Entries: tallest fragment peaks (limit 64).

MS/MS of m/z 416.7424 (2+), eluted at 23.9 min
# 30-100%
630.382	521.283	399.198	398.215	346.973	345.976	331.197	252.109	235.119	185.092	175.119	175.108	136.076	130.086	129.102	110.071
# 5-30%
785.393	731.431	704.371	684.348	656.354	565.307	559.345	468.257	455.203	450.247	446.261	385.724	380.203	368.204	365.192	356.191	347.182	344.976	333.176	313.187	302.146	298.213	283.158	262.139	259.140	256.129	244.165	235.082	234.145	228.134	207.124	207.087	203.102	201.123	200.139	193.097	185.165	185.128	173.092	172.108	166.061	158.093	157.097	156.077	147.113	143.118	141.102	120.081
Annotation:
y1	147.113
y2	262.139
y3	333.176
y4	446.261
y5	559.345
y6	630.382
y7	731.431
b2	203.102
y1-H2O	129.102
y1-NH3	130.086
b2-H2O	185.092
b3-H2O	256.129
a2	175.108
int AIL	298.213
Call: TTAILADK
Match confidence: 0.99
Modifications: none
Elemental formula: C36H65N9O13
Precursor error: +0.1 ppm
Explained intensity: 24%
Bonds covered: 7 of 7
Residues the ladder does not order: none
Probably co-isolated: HNLVGYPHPSK [z=3] - y2 234.145, b2 252.109, y3 331.197, b3 365.192, y4 468.257, b5 521.283, y5 565.307, b6 684.348, y7 785.393

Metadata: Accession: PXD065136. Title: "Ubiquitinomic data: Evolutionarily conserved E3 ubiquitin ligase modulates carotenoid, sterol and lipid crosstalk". The sample derives from Phaffia rhodozyma. Proteins were extracted from 12 h cultures in urea buffer, alkylated with iodoacetamide, digested with trypsin and desalted on C18. K-ε-GG peptides were enriched by antibody. Analysis used nanoLC C18 on a Q Exactive HF-X in positive mode, DDA top20 with HCD. Conditions of this sample: strain: CBS 6938; material: cells; time: 12 h culture; extract: K-ε-GG ubiquitin remnant peptide enrichment. Proteolysis was carried out with trypsin. The mass spectrometer used was Q Exactive HF-X, with HCD as the fragmentation method.